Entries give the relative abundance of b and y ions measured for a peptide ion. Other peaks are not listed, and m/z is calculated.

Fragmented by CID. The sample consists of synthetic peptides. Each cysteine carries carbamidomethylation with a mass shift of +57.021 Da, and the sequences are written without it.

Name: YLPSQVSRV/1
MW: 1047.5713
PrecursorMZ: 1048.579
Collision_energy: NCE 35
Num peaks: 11
361.219 3 y3
374.207 1 b3
460.288 6 y4
588.346 9 y5
589.298 7 b5
675.378 3 y6
688.366 20 b6
772.431 37 y7
775.398 3 b7
885.515 11 y8
931.500 100 b8

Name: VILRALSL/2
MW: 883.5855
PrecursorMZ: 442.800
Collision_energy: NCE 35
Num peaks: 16
132.102 5 y1
213.160 28 b2
219.134 45 y2
326.244 3 b3
332.218 2 y3
333.737 2 b6 2+
377.253 10 b7 2+
393.266 1 y7 2+
403.255 3 y4
482.345 5 b4
553.382 4 b5
559.356 9 y5
666.466 80 b6
672.440 100 y6
753.498 25 b7
785.524 3 y7

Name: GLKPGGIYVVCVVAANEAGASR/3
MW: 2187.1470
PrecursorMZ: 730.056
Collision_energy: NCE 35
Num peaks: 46
262.151 18 y2
299.208 4 b3
312.197 22 b7 2+
333.188 20 y3
352.670 4 y7 2+
388.188 2 y8 2+
390.210 67 y4
423.707 4 y9 2+
443.263 9 b9 2+
453.282 9 b5
461.247 53 y5
473.241 13 y10 2+
492.797 4 b10 2+
510.303 4 b6
522.775 11 y11 2+
572.813 18 b11 2+
590.289 33 y6
602.791 13 y12 2+
622.347 22 b12 2+
623.388 16 b7
652.325 7 y13 2+
671.881 36 b13 2+
701.859 13 y14 2+
704.332 98 y7
707.400 58 b14 2+
742.918 9 b15 2+
775.369 100 y8
783.391 4 y15 2+
786.451 16 b8
799.940 18 b16 2+
839.933 2 y16 2+
846.406 91 y9
864.461 69 b17 2+
885.519 18 b9
899.980 89 b18 2+
928.490 42 b19 2+
945.475 71 y10
964.009 76 b20 2+
984.588 13 b10
1007.525 33 b21 2+
1009.528 7 y20 2+
1044.543 36 y11
1144.618 7 b11
1204.574 4 y12
1243.687 13 b12
1342.755 2 b13

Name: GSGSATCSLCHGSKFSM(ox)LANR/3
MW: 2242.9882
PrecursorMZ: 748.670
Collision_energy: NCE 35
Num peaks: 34
289.162 5 y2
360.151 8 b5
427.713 2 y7 2+
461.199 12 b6
473.283 6 y4
491.761 5 y8 2+
535.277 6 y9 2+
559.721 4 b11 2+
563.787 15 y10 2+
588.232 2 b12 2+
620.318 21 y5
621.230 6 b7
632.317 16 y11 2+
695.796 19 b14 2+
707.350 18 y6
708.262 9 b8
712.332 48 y12 2+
769.330 16 b15 2+
812.846 19 b16 2+
821.346 2 b9
854.419 14 y7
886.363 2 b17 2+
892.405 54 y15 2+
942.929 100 y16 2+
978.448 25 y17 2+
981.376 4 b10
982.514 4 y8
1021.964 8 y18 2+
1035.446 2 b20 2+
1050.475 19 y19 2+
1069.546 1 y9
1118.435 5 b11
1126.567 4 y10
1263.626 2 y11

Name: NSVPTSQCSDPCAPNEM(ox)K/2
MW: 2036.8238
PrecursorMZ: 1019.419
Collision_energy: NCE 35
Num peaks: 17
634.286 18 y5
705.324 6 y6
770.297 2 y13 2+
869.347 100 y15 2+
874.372 1 b8
918.882 11 y16 2+
961.404 1 b9
962.407 46 y8
1076.431 18 b10
1077.434 8 y9
1164.466 4 y10
1324.497 6 y11
1333.515 3 b12
1404.552 12 b13
1452.555 2 y12
1539.587 3 y13
1737.688 12 y15

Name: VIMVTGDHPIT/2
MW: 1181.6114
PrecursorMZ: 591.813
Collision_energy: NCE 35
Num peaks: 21
213.160 13 b2
330.202 4 y3
344.200 11 b3
427.215 2 b8 2+
443.269 11 b4
467.261 4 y4
475.742 3 b9 2+
485.737 15 y9 2+
532.284 37 b10 2+
542.279 3 y10 2+
544.316 12 b5
582.288 100 y5
601.338 1 b6
639.310 26 y6
716.365 2 b7
740.357 43 y7
839.426 25 y8
853.424 5 b8
950.476 1 b9
970.466 55 y9
1063.560 6 b10

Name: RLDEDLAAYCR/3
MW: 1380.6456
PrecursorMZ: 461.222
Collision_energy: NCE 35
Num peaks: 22
175.119 5 y1
249.610 9 y3 2+
285.129 28 y4 2+
315.148 2 b5 2+
320.647 36 y5 2+
335.150 11 y2
371.690 20 b6 2+
377.189 3 y6 2+
385.219 2 b3
407.209 74 b7 2+
434.703 1 y7 2+
442.727 100 b8 2+
498.213 82 y3
499.224 15 y8 2+
524.259 11 b9 2+
569.250 68 y4
604.274 5 b10 2+
629.289 19 b5
640.287 24 y5
742.373 38 b6
813.410 24 b7
884.447 4 b8